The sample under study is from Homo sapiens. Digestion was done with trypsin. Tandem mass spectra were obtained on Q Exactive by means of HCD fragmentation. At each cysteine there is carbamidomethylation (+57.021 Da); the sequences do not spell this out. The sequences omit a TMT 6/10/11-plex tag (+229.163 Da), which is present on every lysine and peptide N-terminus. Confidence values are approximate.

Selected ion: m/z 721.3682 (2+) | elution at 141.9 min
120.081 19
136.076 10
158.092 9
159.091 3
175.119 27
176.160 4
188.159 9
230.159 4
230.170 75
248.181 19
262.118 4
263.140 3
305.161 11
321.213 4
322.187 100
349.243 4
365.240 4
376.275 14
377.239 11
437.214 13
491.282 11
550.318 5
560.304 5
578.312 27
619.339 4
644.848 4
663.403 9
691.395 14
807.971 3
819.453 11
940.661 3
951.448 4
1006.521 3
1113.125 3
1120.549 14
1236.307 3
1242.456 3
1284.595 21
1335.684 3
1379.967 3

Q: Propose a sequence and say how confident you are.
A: FNSIQADDFR (confidence 99%)

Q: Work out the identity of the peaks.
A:
- imm(F), 120.08
- y1-17, 158.09
- y1, 175.12
- intact tag, 230.17
- y2-17, 305.16
- y2, 322.19
- a1, 349.24
- b1, 377.24
- y3, 437.21
- b2, 491.28
- a3, 550.32
- b3-18, 560.30
- b3, 578.31
- a4, 663.40
- b4, 691.40
- b5, 819.45
- y8, 951.45
- b8, 1120.55